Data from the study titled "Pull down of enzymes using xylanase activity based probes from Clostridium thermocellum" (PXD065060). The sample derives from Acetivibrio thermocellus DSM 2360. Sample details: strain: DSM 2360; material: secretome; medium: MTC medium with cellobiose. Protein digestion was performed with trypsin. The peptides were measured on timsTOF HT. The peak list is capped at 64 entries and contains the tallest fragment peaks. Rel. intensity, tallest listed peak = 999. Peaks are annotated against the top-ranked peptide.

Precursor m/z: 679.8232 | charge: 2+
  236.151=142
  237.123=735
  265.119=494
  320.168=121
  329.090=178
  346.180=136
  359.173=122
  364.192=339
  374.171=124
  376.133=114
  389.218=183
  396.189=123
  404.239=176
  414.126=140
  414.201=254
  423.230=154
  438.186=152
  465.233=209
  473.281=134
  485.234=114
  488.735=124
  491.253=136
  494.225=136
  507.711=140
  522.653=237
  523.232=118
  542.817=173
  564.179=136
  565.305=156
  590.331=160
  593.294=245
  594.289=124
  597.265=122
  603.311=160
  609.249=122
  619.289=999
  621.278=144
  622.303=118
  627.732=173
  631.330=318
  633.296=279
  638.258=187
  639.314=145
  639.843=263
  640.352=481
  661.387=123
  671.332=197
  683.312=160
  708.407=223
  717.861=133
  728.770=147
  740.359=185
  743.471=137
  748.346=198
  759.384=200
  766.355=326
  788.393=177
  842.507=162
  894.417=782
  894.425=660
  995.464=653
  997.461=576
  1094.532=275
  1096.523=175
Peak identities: a(2) (237.12), b(2) (265.12), b(3)-H2O (346.18), b(3) (364.19), b(4) (465.23), b(6) (593.29), y(6) (619.29), b(7) (740.36), y(7)-H2O (748.35), y(7) (766.36), y(9) (894.42), y(11) (1094.53)
Putative peptide: TYVTGAFPSAC(+57.02)GK
Confidence in the match: secure
Formula: C60H91N15O19S
Mass error: -1.3 ppm
Explained intensity: 33%
Bonds covered: 5 of 12
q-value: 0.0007
Taxon: Acetivibrio thermocellus